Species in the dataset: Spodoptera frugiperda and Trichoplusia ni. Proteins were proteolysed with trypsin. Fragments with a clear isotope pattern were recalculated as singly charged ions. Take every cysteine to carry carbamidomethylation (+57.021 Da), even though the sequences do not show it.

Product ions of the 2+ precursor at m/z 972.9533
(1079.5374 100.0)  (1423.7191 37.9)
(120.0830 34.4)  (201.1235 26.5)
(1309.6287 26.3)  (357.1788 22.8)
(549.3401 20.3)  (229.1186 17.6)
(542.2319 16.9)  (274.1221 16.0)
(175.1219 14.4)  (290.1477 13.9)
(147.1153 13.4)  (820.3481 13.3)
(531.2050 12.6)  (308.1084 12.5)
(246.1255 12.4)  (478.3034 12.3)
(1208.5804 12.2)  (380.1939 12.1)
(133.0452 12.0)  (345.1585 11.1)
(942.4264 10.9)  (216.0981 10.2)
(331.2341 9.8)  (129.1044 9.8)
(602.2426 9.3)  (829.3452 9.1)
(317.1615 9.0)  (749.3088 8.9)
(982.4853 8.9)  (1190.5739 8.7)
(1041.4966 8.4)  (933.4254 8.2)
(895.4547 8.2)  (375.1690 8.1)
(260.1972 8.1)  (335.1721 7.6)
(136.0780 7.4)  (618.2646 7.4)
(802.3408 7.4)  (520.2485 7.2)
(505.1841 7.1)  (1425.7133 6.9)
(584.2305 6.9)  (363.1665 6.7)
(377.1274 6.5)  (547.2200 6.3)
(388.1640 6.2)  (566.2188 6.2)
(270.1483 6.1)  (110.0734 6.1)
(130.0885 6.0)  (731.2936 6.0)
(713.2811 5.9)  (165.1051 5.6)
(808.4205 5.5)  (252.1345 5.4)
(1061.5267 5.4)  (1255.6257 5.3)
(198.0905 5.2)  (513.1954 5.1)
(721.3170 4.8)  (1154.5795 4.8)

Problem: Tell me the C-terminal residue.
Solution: Lysine, symbol K.

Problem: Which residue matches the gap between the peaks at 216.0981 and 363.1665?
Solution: The two peaks differ by 147.0684; this matches phenylalanine (F), residue mass 147.0684.

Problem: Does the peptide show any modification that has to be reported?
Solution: No reportable modification.

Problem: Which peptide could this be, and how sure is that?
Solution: AGSFCLTEPSSGSDAFALK - 99%

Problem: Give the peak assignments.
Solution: 120.0830 (immonium F) | 130.0885 (y1-NH3) | 147.1153 (y1) | 198.0905 (b3-H2O) | 216.0981 (b3) | 246.1255 (int. CL-CO) | 260.1972 (y2) | 274.1221 (int. CL) | 290.1477 (int. AFA) | 308.1084 (int. FC) | 331.2341 (y3) | 335.1721 (a4) | 345.1585 (b4-H2O) | 363.1665 (b4) | 375.1690 (int. CLT) | 478.3034 (y4) | 505.1841 (b5-H2O) | 531.2050 (int. PSSGSD) | 549.3401 (y5) | 808.4205 (y8) | 895.4547 (y9) | 982.4853 (y10) | 1061.5267 (y11-H2O) | 1079.5374 (y11) | 1190.5739 (y12-H2O) | 1208.5804 (y12) | 1309.6287 (y13)